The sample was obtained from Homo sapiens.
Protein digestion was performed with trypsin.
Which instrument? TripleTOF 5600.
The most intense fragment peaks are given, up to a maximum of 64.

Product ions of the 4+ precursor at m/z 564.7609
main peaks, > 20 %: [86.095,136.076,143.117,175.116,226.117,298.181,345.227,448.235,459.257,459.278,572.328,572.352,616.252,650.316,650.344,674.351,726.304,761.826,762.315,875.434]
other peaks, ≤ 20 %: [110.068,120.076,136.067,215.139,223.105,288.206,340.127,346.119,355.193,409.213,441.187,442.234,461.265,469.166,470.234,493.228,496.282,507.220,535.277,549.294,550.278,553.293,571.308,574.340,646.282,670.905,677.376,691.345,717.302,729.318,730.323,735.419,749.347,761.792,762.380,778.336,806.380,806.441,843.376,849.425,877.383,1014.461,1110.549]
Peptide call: SDHEFLFHYC(+57.02)NAYLNAVR - very high
Modified residues: carbamidomethylation on C10 | Chemical formula: C102H142N28O29S | Calculated monoisotopic mass: 2255.0218 Da | Precursor error: -3.2 ppm | Backbone bonds with an ion: 9 of 17 | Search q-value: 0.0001 | Protein match: Steryl-sulfatase (STS, P08842) | Position in protein: 437-454 | Species: Homo sapiens | Precursor neutral mass: 2255.014 Da | Order not fixed by the main ion series: S1-H3, F5-L6, F7-H8, Y9-N11, L14-N15, A16-V17
Peak identities: {"y1": 175.116, "y3": 345.227, "y5": 572.352, "y6": 735.419, "y7": 806.441, "b3": 340.127, "b4": 469.166, "b6": 729.318, "b8++": 507.220, "y4-NH3": 442.234, "internal C(+57.02)NA": 346.119, "Imm-L/I": 86.095, "Imm-Y": 136.076}